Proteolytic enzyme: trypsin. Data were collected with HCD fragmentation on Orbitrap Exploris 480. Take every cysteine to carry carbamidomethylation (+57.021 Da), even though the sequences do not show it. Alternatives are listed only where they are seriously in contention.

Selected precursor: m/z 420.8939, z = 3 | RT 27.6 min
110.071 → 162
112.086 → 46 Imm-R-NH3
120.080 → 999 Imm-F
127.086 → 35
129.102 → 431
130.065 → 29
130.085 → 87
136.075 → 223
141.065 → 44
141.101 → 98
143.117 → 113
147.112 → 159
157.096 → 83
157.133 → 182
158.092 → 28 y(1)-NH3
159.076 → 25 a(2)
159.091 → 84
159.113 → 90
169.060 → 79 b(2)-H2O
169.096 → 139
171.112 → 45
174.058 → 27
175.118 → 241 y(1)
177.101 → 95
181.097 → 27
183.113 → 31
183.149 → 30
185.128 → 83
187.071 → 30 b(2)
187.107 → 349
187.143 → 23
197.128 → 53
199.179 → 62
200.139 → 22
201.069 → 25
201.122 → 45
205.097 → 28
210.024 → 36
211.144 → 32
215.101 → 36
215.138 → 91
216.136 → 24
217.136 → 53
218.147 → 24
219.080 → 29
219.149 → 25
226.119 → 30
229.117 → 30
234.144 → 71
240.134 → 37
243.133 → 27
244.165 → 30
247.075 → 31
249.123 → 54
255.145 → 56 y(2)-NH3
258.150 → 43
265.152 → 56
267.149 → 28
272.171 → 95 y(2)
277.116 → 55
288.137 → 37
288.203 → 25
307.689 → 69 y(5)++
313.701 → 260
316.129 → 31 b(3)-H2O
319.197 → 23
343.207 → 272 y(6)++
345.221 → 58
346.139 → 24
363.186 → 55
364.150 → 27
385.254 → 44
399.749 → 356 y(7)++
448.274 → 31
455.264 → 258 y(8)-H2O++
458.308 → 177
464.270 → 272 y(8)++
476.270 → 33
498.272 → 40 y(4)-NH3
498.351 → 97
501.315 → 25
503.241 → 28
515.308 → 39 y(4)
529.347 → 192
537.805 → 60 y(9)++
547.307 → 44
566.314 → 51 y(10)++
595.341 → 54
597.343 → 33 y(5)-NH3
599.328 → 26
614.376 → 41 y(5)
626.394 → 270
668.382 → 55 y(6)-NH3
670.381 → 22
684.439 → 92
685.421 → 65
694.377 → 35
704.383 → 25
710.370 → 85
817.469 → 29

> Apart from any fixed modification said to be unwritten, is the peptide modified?
None.

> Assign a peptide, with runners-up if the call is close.
EGFELAVSRPR 99%